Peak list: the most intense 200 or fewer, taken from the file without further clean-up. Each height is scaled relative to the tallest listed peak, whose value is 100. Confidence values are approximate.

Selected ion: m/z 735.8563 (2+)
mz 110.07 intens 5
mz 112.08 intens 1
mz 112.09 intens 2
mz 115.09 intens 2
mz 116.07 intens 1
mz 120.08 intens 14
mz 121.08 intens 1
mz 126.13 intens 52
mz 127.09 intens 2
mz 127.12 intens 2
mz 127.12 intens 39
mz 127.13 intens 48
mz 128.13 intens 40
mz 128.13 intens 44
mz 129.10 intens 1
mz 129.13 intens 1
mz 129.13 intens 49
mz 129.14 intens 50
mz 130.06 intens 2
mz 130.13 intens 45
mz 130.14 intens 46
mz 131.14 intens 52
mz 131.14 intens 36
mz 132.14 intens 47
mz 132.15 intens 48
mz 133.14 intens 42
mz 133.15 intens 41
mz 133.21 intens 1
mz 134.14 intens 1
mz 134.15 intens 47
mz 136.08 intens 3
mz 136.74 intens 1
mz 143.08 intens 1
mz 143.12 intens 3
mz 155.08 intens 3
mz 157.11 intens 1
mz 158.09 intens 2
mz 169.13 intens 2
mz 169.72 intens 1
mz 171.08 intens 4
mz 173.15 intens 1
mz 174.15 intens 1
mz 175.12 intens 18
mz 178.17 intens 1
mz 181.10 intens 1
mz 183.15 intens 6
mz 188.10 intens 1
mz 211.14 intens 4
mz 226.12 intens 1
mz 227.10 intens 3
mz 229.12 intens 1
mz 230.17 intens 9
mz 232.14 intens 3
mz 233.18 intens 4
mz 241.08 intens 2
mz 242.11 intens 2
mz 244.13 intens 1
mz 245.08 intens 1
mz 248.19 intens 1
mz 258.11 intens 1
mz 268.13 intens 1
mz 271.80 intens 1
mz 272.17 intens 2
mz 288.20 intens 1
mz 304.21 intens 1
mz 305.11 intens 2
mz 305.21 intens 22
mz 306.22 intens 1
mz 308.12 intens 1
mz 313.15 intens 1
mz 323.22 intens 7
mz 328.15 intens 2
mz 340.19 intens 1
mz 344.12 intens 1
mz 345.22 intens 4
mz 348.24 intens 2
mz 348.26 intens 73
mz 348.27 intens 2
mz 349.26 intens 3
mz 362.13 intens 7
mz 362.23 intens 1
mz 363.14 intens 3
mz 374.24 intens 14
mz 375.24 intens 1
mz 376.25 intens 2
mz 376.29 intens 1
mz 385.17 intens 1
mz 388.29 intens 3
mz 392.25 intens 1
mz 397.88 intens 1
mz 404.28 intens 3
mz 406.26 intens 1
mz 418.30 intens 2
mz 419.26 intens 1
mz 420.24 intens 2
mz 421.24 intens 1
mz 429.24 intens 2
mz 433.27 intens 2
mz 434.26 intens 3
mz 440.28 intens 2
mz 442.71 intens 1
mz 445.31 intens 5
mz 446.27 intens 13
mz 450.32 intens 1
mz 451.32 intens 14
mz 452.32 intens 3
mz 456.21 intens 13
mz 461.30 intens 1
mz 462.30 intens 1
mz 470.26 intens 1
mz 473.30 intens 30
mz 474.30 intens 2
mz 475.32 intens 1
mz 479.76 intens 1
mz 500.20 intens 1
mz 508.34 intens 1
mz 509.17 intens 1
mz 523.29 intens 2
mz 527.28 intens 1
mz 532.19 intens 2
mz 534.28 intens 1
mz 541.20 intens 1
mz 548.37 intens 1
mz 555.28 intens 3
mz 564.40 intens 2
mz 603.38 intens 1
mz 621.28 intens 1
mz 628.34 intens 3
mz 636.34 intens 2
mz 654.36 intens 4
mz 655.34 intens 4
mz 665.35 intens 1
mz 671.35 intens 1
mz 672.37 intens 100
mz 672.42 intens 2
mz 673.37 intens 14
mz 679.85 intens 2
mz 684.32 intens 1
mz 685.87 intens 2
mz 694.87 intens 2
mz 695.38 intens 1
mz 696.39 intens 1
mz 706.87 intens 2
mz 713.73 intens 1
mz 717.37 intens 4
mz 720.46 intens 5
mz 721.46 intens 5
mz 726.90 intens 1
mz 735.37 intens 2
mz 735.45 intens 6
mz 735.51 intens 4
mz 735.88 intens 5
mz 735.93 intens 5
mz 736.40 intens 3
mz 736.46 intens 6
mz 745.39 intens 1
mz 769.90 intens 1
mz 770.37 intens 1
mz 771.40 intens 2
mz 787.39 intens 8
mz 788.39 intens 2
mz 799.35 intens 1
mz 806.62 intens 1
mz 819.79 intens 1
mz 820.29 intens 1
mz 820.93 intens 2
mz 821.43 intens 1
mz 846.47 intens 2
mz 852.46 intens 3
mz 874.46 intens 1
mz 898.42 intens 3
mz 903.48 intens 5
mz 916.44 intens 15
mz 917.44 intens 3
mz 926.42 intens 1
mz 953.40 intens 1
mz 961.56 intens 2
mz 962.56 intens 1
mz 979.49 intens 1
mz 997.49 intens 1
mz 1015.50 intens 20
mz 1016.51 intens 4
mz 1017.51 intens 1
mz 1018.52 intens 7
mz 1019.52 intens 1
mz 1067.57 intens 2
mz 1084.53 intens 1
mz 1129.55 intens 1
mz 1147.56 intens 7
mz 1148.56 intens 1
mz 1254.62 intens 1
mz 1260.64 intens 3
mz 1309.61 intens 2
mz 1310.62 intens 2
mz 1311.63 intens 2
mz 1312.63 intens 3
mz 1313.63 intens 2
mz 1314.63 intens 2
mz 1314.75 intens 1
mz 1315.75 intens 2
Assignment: [TMTpro]-C[Trioxidation]VEDPETGLR (confidence 0.90)
Elemental formula: C53[13C]7H100N14[15N]2O24S
Calculated monoisotopic mass: 1469.6993 Da
Error: -0.8 ppm
Explained intensity: 69%
Species: Homo sapiens
Precursor neutral mass: 1469.698 Da
Order taken from the database: P5-E6
Peak annotations:
112.09,imm R-NH3
126.13,reporter
127.12,reporter
127.12,reporter
127.13,reporter
128.13,reporter
128.13,reporter
129.13,reporter
129.13,reporter
129.14,reporter
130.13,reporter
130.14,reporter
131.14,reporter
131.14,reporter
132.14,reporter
132.15,reporter
133.14,reporter
133.15,reporter
134.14,reporter
134.15,reporter
157.11,y1-H2O
158.09,y1-NH3
175.12,y1
288.20,y2
305.21,tag ion
306.22,tag ion 13C
328.15,int(PET)
345.22,y3
385.17,int(PETG)
429.24,y4-NH3
446.27,y4
456.21,b1
527.28,a2
555.28,b2
654.36,y6-H2O
655.34,y6-NH3
672.37,y6
673.37,y6 13C
684.32,b3
770.37,y7-NH3
787.39,y7
788.39,y7 13C
799.35,b4
898.42,y8-H2O
916.44,y8
917.44,y8 13C
997.49,y9-H2O
1015.50,y9
1016.51,y9 13C
1017.51,y9 13C2

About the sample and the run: Sampled organism(s): Homo sapiens. Enzyme: trypsin. The mass spectrometer used was Orbitrap Exploris 480, with HCD as the fragmentation method.